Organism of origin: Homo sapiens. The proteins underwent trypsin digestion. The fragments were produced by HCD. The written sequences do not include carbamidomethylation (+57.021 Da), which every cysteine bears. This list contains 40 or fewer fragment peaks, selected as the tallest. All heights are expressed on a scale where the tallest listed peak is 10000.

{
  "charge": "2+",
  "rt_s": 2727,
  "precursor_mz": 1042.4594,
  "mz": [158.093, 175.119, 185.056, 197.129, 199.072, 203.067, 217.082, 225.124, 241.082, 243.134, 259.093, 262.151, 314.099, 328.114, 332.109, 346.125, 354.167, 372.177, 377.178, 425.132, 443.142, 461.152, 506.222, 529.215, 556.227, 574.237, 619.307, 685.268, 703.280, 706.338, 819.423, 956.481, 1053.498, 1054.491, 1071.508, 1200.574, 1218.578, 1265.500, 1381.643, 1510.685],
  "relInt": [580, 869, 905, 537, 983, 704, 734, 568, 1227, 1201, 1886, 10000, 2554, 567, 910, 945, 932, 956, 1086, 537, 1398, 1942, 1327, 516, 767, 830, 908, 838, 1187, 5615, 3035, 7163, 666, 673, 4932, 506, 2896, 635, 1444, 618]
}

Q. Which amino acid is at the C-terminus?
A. It is arginine (R).

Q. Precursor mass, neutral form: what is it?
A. It is 2082.904 Da, since (m/z − 1.00728) × 2 gives that value.

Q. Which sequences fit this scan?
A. DSEELEYFN[Deamidated]HISIEDSR, 99%

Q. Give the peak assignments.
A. 262.151 (y2), 956.481 (y8), 706.338 (y6), 1071.508 (y9), 819.423 (y7), 1218.578 (y10), 314.099 (b3-H2O), 461.152 (b4), 259.093 (internal EE), 1381.643 (y11), 443.142 (b4-H2O), 506.222 (y4), 241.082 (internal EE-H2O), 243.134 (internal EL), 703.280 (b6), 377.178 (y3), 199.072 (internal SE-H2O), 372.177 (internal EEL), 346.125 (internal SEE), 354.167 (internal EEL-H2O), 332.109 (b3), 619.307 (y5), 185.056 (b2-H2O), 175.119 (y1), 685.268 (b6-H2O), 574.237 (b5), 556.227 (b5-H2O), 217.082 (internal SE), 203.067 (b2), 1054.491 (y9-NH3), 1053.498 (y9-H2O), 1265.500 (b10), 1510.685 (y12), 158.093 (y1-NH3), 225.124 (internal EL-H2O), 328.114 (internal SEE-H2O), 1200.574 (y10-H2O)

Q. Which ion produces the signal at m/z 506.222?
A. That's y4 at m/z 506.222, in other words the last 4 residues (EDSR), charge 1+.